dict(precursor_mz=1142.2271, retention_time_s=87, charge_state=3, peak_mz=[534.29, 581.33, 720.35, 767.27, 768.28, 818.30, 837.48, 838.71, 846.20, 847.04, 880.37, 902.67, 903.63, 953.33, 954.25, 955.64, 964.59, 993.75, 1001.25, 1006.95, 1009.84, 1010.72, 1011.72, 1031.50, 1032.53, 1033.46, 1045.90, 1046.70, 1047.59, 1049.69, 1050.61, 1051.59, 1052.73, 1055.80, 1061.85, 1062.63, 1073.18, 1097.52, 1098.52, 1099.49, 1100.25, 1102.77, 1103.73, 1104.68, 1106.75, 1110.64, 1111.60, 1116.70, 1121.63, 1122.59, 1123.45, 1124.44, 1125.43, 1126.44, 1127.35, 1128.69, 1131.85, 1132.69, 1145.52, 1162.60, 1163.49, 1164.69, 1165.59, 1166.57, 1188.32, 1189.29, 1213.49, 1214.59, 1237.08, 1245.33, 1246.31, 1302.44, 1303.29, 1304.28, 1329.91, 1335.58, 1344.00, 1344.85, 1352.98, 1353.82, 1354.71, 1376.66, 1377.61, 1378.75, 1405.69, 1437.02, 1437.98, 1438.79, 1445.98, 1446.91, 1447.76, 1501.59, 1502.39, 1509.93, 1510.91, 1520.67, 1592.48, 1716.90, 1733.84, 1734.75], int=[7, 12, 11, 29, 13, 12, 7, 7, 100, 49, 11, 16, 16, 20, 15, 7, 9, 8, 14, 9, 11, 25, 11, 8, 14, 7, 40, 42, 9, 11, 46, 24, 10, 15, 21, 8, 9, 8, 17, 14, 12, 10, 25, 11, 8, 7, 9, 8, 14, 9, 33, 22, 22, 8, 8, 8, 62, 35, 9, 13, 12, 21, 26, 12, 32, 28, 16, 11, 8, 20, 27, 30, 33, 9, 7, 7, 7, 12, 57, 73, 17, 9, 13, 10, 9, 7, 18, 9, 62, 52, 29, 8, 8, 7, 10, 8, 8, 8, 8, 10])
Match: LEYQWTNNIGDANTIGTRPDN[Deamidated]GLLSVGVSYR (good, 85%); alternatively LEYQWTNNIGDAN[Deamidated]TIGTRPDNGLLSVGVSYR (speculative, 10%)
These differ only in where the modification sits.
PTMs: deamidation on N21; Elemental formula: C149H230N42O51; Calculated monoisotopic mass: 3423.6695 Da; Precursor error: -2.9 ppm; Bond coverage: 18 of 30
Explained peaks for the leading candidate:
846.20 → y16++
1131.85 → y22++
1445.98 → y27++
1352.98 → y26++
1050.61 → y10
1045.90 → y20++
1188.32 → b21++
1302.44 → y25++
767.27 → y7
1165.59 → y11
1010.72 → y19++
1103.73 → y21++
1051.59 → y10 isotope
1061.85 → y29+++
902.67 → y26+++ or y17++
1032.53 → y10-H2O or b8-NH3
1121.63 → b20-H2O++
1162.60 → b9
1377.61 → y13
768.28 → y7 isotope
581.33 → y5
818.30 → y15++
1163.49 → b9 isotope
1166.57 → y11 isotope
880.37 → y8
720.35 → b5
1378.75 → y13 isotope
1734.75 → b15 isotope
1073.18 → b19++
1405.69 → b12
1145.52 → b9-NH3
1031.50 → b8-H2O
1733.84 → b15
993.75 → y9
1329.91 → b24++
534.29 → b4
837.48 → y16-H2O++

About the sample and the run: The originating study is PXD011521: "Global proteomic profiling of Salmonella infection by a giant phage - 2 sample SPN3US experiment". Protein digestion was performed with trypsin. Instrument of acquisition: LTQ Orbitrap Velos. Expect fragment mass errors of up to 0.5 m/z.